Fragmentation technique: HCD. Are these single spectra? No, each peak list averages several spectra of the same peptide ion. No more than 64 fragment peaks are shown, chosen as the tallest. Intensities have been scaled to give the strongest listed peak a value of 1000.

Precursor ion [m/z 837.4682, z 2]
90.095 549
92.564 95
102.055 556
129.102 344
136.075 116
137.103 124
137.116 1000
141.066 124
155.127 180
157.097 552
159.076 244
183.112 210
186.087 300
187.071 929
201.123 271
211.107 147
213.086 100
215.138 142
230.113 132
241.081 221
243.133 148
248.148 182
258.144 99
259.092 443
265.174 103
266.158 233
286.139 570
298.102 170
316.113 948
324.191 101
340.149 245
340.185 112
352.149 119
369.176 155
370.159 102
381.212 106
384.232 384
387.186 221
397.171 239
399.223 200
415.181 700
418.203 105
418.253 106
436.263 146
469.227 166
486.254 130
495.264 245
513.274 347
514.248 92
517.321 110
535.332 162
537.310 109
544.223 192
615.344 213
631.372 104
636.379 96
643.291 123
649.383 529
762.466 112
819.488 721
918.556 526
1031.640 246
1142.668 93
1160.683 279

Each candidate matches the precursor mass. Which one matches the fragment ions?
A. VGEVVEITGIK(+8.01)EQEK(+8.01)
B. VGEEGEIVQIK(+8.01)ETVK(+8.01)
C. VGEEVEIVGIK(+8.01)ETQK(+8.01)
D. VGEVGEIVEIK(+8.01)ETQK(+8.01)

VGEEVEIVGIK(+8.01)ETQK(+8.01), candidate C.

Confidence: 99%
Fragment matches: 155.127 y1; 384.232 y3; 513.274 y4; 649.383 y5; 762.466 y6; 819.488 y7; 918.556 y8; 1031.640 y9; 1160.683 y10; 157.097 b2; 286.139 b3; 415.181 b4; 514.248 b5; 643.291 b6; 137.116 y1-18; 265.174 y2-18; 266.158 y2-17; 495.264 y4-18; 631.372 y5-18; 1142.668 y10-18; 397.171 b4-18; 129.102 a2; 258.144 a3; 387.186 a4; 486.254 a5; 298.102 internal GEE-18; 316.113 internal GEE; 399.223 internal EIVG; 436.263 internal GIK(+8.01)E; 102.055 immonium E